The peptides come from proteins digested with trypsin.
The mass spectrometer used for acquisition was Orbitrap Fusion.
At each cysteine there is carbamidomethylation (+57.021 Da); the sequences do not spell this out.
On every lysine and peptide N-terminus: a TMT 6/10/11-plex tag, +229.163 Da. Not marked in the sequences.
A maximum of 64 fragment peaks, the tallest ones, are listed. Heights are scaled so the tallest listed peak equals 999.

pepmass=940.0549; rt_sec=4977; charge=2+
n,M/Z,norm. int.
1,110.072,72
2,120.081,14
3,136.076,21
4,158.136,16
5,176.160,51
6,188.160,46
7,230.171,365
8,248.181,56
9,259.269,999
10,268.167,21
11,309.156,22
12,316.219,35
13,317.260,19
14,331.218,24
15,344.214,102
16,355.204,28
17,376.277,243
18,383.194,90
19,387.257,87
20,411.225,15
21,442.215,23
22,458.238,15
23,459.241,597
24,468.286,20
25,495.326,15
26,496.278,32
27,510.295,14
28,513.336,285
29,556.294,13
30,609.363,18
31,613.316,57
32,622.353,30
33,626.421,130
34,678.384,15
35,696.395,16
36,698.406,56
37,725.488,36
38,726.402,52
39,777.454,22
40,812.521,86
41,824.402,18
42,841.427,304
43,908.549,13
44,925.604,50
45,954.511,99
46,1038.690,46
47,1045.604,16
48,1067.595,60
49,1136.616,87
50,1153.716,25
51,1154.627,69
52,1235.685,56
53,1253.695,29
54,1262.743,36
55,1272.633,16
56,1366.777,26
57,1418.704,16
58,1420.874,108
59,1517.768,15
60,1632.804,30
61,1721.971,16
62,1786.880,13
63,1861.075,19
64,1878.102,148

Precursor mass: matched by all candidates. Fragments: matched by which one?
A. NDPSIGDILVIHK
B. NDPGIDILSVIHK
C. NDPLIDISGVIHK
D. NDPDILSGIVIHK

B.

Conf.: 0.99
Assignments: b2 = 459.241; intact tag = 230.171; b6 = 841.427; y2 = 513.336; y1 = 376.277; y3 = 626.421; y11 = 1420.874; b1 = 344.214; b7 = 954.511; internal DPGI = 383.194; b9-18 = 1136.616; y5 = 812.521; imm(H) = 110.072; b9 = 1154.627; b8 = 1067.595; b4 = 613.316; b10-18 = 1235.685; a5 = 698.406; b5 = 726.402; y6 = 925.604; y7 = 1038.690; y4 = 725.488; a1 = 316.219; internal PGIDI = 496.278; b10 = 1253.695; b11 = 1366.777; y8 = 1153.716; b2-17 = 442.215; internal PGI = 268.167; b6-17 = 824.402; internal PGIDIL = 609.363; y2-18 = 495.326; b3 = 556.294